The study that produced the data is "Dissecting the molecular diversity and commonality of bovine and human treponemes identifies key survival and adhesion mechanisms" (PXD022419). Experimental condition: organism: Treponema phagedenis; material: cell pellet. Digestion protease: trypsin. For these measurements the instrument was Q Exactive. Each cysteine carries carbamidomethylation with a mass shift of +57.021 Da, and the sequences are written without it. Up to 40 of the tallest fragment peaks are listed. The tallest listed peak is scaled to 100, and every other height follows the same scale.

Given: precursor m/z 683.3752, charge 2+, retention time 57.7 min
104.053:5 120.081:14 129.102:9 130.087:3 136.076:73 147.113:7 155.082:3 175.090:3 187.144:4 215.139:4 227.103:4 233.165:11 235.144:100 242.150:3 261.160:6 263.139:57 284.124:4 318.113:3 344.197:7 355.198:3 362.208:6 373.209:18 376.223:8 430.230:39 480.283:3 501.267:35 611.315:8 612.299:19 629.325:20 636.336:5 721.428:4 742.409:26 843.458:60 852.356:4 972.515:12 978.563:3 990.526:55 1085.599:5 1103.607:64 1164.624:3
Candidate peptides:
  YVLFTIQAGPEK [99%]
Modifications: none
Elemental formula: C65H100N14O18
Explained intensity: 95%
Backbone bonds with an ion: 9 of 11
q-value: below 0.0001
Observed mass: 1364.736 Da
Order taken from the database: Y1-V2, P10-E11
Annotation:
104.053 5 none
120.081 14 immonium F
129.102 9 y1-H2O
130.087 3 y1-NH3
136.076 73 immonium Y
147.113 7 y1
155.082 3 int GP
175.090 3 none
187.144 4 int TI-CO
215.139 4 int TI
227.103 4 int PE
233.165 11 int LF-CO
235.144 100 a2
242.150 3 int IQ
261.160 6 int LF
263.139 57 b2
284.124 4 int GPE
318.113 3 none
344.197 7 int LFT-H2O
355.198 3 y3-H2O
362.208 6 int LFT
373.209 18 y3
376.223 8 b3
430.230 39 y4
480.283 3 none
501.267 35 y5
611.315 8 y6-H2O
612.299 19 y6-NH3
629.325 20 y6
636.336 5 none
721.428 4 none
742.409 26 y7
843.458 60 y8
852.356 4 none
972.515 12 y9-H2O
978.563 3 none
990.526 55 y9
1085.599 5 y10-H2O
1103.607 64 y10
1164.624 3 none
Likely co-fragmented peptide: MADASAVIQGYIK/2 at m/z 683.86, with b3 318.113, y4 480.283, y6 721.428, y9 978.563, y11 1164.624